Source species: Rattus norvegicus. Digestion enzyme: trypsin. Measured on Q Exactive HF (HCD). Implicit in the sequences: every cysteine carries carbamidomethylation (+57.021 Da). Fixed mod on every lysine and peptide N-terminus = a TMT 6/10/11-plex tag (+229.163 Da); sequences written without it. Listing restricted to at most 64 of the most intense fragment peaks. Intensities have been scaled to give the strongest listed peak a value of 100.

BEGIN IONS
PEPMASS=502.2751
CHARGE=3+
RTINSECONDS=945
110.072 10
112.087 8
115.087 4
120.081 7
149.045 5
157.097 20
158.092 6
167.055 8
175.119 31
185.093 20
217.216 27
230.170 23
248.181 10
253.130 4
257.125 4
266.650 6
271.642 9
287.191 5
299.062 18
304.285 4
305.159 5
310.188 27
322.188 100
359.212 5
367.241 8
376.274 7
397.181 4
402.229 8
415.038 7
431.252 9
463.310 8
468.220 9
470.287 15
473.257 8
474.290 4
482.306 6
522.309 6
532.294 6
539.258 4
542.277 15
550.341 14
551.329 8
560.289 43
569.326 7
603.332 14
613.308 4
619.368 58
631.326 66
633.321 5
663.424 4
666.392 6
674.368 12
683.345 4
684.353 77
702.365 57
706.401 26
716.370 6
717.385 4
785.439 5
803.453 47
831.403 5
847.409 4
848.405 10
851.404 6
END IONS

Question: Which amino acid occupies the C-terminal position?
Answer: It is histidine (H).

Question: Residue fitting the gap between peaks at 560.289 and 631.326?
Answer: Difference 71.037, in line with alanine (A) (residue mass 71.037).

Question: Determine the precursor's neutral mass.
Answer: 1503.803 Da, calculated as (m/z − 1.00728) × 3.

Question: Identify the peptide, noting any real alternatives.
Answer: ENSAAPSPIRPH [near certain, 99%]

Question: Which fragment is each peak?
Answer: 110.072 [immonium H] | 112.087 [immonium R-NH3] | 157.097 [PS-CO internal] | 185.093 [PS internal] | 230.170 [whole tag] | 253.130 [y2] | 310.188 [y5(2+)] | 359.212 [b1] | 402.229 [y7(2+)] | 473.257 [b2] | 532.294 [a3] | 542.277 [b3-H2O] | 551.329 [PSPIR internal] | 560.289 [b3] | 603.332 [a4] | 619.368 [y5] | 631.326 [b4] | 674.368 [a5] | 684.353 [b5-H2O] | 702.365 [b5] | 706.401 [y6] | 785.439 [y7-H2O] | 803.453 [y7]

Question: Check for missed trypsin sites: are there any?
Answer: Missed sites: 0.